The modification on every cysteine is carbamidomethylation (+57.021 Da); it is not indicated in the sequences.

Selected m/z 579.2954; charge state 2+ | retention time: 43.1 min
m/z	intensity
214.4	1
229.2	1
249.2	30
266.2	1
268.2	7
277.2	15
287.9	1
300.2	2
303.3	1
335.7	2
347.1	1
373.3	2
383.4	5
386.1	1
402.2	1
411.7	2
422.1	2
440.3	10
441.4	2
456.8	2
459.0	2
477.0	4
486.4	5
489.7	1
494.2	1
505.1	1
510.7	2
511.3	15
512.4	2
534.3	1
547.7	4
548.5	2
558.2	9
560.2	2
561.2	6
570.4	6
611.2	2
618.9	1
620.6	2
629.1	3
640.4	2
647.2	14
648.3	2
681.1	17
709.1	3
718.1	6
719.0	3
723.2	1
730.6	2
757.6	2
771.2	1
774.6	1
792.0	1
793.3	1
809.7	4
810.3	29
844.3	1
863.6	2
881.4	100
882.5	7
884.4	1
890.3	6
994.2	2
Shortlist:
1) YLAEVAAGDDK(+6) - 99%
PTMs: a heavy SILAC label on K11
Monoisotopic mass: 1156.5707 Da
Share of listed intensity explained: 75%
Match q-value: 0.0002
Protein: 14-3-3 protein zeta/delta (Ywhaz, P63101)
Position in protein: 128-138
Peaks accounted for: a2 at 249.2, y2 at 268.2, b2 at 277.2, y3 at 383.4, y4 at 440.3, y4 isotope at 441.4, b4-H2O at 459.0, y5 at 511.3, y5 isotope at 512.4, b5-H2O at 558.2, parent-H2O++ at 570.4, b6 at 647.2, b6 isotope at 648.3, y7 at 681.1, y8 at 810.3, y9 at 881.4, y9 isotope at 882.5, b9 at 890.3

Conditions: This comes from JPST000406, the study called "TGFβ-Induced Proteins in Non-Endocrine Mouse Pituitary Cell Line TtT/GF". Sample: Mus musculus. Experimental condition: strain: TtT/GF; material: cultured cells; silac mix: vehicle (light) and SB431542 TGFβ receptor I inhibitor (heavy); fraction: fraction 1. Proteolytic enzyme: trypsin. The instrument used was LTQ Orbitrap. Fragment masses are of low resolution, good to about 0.5 m/z.